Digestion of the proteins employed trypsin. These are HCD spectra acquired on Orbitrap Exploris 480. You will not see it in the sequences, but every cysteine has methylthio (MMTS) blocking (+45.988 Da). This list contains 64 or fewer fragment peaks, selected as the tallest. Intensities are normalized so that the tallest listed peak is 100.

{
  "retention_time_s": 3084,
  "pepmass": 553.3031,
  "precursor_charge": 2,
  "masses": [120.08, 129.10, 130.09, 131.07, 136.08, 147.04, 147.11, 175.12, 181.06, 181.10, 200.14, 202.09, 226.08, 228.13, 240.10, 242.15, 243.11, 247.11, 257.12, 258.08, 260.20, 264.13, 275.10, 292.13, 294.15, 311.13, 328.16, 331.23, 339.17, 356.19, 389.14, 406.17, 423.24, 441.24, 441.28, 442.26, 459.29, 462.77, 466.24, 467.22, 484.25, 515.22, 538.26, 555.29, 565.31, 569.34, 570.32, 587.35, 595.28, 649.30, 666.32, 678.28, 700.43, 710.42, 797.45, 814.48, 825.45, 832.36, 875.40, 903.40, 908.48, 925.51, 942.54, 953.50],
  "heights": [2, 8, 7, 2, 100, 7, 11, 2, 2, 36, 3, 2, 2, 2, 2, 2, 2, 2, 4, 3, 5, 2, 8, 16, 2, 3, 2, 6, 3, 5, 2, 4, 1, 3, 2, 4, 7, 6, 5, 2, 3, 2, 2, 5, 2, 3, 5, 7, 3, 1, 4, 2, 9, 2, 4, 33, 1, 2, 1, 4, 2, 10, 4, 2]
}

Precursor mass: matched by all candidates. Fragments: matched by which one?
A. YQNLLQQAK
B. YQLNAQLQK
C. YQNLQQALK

C: YQNLQQALK. Number of matched b and y ions: 7 for A, 5 for B and 10 for C.

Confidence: very strong
Annotated peaks:
y1-H2O+	129.10
y1-NH3+	130.09
imm. Y	136.08
y1+	147.11
internal NL-CO	200.14
internal NL	228.13
internal LQ	242.15
internal QN	243.11
internal QQ	257.12
y2+	260.20
a2+	264.13
b2-NH3+	275.10
b2+	292.13
internal QQA	328.16
y3+	331.23
internal QNL	356.19
b3-NH3+	389.14
b3+	406.17
internal LQQA	441.24
y4-H2O+	441.28
y4-NH3+	442.26
y4+	459.29
internal QNLQ	484.25
y5-NH3+	570.32
y5+	587.35
y6+	700.43
y7-NH3+	797.45
y7+	814.48
y8-NH3+	925.51
y8+	942.54